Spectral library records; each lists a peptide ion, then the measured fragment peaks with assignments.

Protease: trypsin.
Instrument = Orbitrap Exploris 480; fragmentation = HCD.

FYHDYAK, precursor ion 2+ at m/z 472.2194
110.071 : 73% "Imm-H"
120.081 : 45% "Imm-F"
129.066 : 9%
129.102 : 100% "y1-H2O"
130.086 : 35% "y1-NH3"
131.118 : 7%
136.076 : 40% "Imm-Y"
141.066 : 7%
147.113 : 45% "y1"
157.133 : 6%
158.092 : 9%
169.061 : 15%
175.119 : 53%
186.087 : 19%
201.124 : 6% "y2-NH3"
204.134 : 22%
227.175 : 8%
244.165 : 6%
246.182 : 10%
253.094 : 11% "int. HD"
283.145 : 14% "a2"
286.188 : 7%
315.166 : 8%
317.153 : 10% "y5++"
333.177 : 9%
355.216 : 7%
381.214 : 7% "y3"
416.156 : 10% "int. YHD"
444.218 : 8%
456.293 : 16%
496.240 : 23% "y4"
503.319 : 7%
556.245 : 8%
609.324 : 9%
614.350 : 14%
633.299 : 17% "y5"
669.333 : 13%
692.360 : 9%
757.365 : 6%
796.367 : 6% "y6"
Match probability: 0.99

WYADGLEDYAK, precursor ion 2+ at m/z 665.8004
112.087 : 2%
120.081 : 24%
129.102 : 4% "y1-H2O"
130.065 : 4%
132.081 : 3%
136.076 : 8% "Imm-Y"
147.113 : 4% "y1"
156.081 : 3%
158.092 : 6%
159.092 : 18% "Imm-W"
170.060 : 7%
175.119 : 49%
218.150 : 2% "y2"
231.062 : 6%
233.165 : 3%
250.123 : 4%
261.160 : 3%
271.177 : 18%
277.134 : 4%
288.203 : 3%
305.129 : 13%
322.155 : 18% "a2"
333.123 : 4%
350.133 : 3% "int. YAD"
378.129 : 31%
381.213 : 6% "y3"
418.244 : 8%
435.271 : 100%
491.216 : 4%
496.240 : 6% "y4"
533.270 : 4%
550.298 : 53%
604.313 : 2%
625.284 : 4% "y5"
647.316 : 6%
648.298 : 16%
795.387 : 8% "y7"
910.414 : 7% "y8"
981.451 : 15% "y9"
1144.510 : 6% "y10"
Match probability: 0.99

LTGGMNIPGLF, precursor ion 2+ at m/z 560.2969
120.081 : 100% "Imm-F"
129.102 : 11%
136.076 : 7%
143.118 : 9% "int. GL-CO"
147.113 : 11%
155.081 : 59% "int. PG"
166.086 : 94% "y1"
169.133 : 5%
171.113 : 7% "int. GL"
183.149 : 6%
187.144 : 8% "a2"
201.087 : 14%
215.139 : 9% "b2"
240.171 : 17%
246.091 : 6% "int. MN"
246.182 : 10%
268.166 : 50% "int. IPG"
279.171 : 17% "y2"
314.172 : 25%
359.265 : 8%
360.134 : 7% "int. GGMN"
433.245 : 46% "y4"
444.153 : 8%
461.180 : 8%
473.218 : 11%
529.245 : 11%
539.228 : 9%
546.274 : 9% "a6"
556.254 : 9% "b6-H2O"
557.238 : 20% "b6-NH3"
574.265 : 31% "b6"
642.327 : 16%
659.349 : 9%
669.339 : 11% "b7-H2O"
670.326 : 10% "b7-NH3"
687.348 : 20% "b7"
728.339 : 8%
813.430 : 6% "a9"
824.400 : 6% "b9-NH3"
841.423 : 18% "b9"
Match probability: 0.99

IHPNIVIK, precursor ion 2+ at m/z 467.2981
110.071 : 91% "Imm-H"
113.071 : 8%
120.081 : 22%
123.011 : 10%
129.102 : 67% "y1-H2O"
130.086 : 26% "y1-NH3"
132.102 : 17%
136.076 : 31%
147.113 : 42% "y1"
159.113 : 16%
166.061 : 90%
172.115 : 8%
175.119 : 35%
178.134 : 11%
185.165 : 13%
212.103 : 31%
215.139 : 13%
217.137 : 20%
223.156 : 31% "a2"
234.124 : 47%
251.151 : 81% "b2"
260.197 : 12% "y2"
325.187 : 67% "int. PNI"
353.722 : 11%
359.265 : 11% "y3"
396.260 : 13%
410.756 : 20% "y7++"
424.256 : 57% "int. PNIV"
537.339 : 15% "int. PNIVI"
575.335 : 11% "b5"
629.325 : 10%
658.353 : 13%
674.400 : 8% "b6"
683.445 : 100% "y6"
687.304 : 16%
688.309 : 22%
689.384 : 10%
732.327 : 14%
788.434 : 10%
801.391 : 11%
Match probability: 0.99